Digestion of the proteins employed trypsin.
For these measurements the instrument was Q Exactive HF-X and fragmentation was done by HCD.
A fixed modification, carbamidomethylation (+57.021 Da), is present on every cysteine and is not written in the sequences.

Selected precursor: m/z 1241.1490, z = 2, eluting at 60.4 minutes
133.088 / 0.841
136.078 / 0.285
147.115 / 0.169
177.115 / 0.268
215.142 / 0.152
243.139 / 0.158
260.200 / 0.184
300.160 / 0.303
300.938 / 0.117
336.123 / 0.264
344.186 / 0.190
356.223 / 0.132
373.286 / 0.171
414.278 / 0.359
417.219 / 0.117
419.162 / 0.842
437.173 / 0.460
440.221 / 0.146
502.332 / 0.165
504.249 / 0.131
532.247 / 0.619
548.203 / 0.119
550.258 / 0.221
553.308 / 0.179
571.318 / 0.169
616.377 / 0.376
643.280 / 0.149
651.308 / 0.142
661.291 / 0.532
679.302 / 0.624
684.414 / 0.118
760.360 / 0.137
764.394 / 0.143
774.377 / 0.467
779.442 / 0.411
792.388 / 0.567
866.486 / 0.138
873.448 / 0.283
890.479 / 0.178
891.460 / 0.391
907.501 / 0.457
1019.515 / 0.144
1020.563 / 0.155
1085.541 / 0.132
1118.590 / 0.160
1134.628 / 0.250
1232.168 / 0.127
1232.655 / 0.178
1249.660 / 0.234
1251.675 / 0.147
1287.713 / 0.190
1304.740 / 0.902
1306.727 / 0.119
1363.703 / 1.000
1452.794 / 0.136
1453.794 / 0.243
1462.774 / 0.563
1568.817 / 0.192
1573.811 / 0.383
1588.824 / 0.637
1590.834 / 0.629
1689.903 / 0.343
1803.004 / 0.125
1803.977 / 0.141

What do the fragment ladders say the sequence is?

The precursor, m/z 1241.1490 with charge state 2+, has neutral mass 2480.283 Da.

y ions: C-terminus first, starting mass water plus a proton (19.018):
y1 147.115: +128.097 = K
y2 260.200: +113.085 = L/I
y3 373.286: +113.086 = L/I
y4 502.332: +129.046 = E
y5 616.377: +114.045 = N
y6 779.442: +163.065 = Y
y7 907.501: +128.059 = Q
y9 1134.628: +227.127 = perhaps A + R, or L/I + N, or Q + V (order unknown)
y10 1249.660: +115.032 = D
y11 1363.703: +114.043 = N
y12 1462.774: +99.071 = V
y13 1590.834: +128.060 = Q
y14 1689.903: +99.069 = V
y15 1803.004: +113.101 = L/I
MH+ exceeds the last y ion by 678.29, corresponding to residues left unassigned

b series, read from the N-terminus, starting from a proton (1.007):
b 336.123: +335.116 = residues left unassigned
b 437.173: +101.050 = T
b 550.258: +113.085 = L/I
b 679.302: +129.044 = E
b 792.388: +113.086 = L/I
b 891.460: +99.072 = V
b 1019.515: +128.055 = Q
b 1118.590: +99.075 = V

From these steps alone: [gap 335.116]TLELVQVND[gap 227.127]QYNELLK. L stands for leucine or isoleucine, which have the same mass.

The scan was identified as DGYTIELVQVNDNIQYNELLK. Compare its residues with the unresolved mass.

Gap 335.116 -> DGY (335.112)
Gap 227.127 -> NI (227.127)
The whole peptide comes to 2480.243 Da, against 2480.283 measured.

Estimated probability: 0.99
Ions assigned:
* 147.115 = y1
* 260.200 = y2
* 373.286 = y3
* 502.332 = y4
* 616.377 = y5
* 779.442 = y6
* 907.501 = y7
* 1134.628 = y9
* 1249.660 = y10
* 1363.703 = y11
* 1462.774 = y12
* 1590.834 = y13
* 1689.903 = y14
* 1803.004 = y15
* 336.123 = b3
* 437.173 = b4
* 550.258 = b5
* 679.302 = b6
* 792.388 = b7
* 891.460 = b8
* 1019.515 = b9
* 1118.590 = b10
* 890.479 = y7-NH3
* 1573.811 = y13-NH3
* 419.162 = b4-H2O
* 532.247 = b5-H2O
* 661.291 = b6-H2O
* 774.377 = b7-H2O
* 873.448 = b8-H2O
* 651.308 = a6
* 764.394 = a7
* 215.142 = internal TI
* 243.139 = internal IE
* 344.186 = internal TIE
* 356.223 = internal IEL
* 136.078 = immonium Y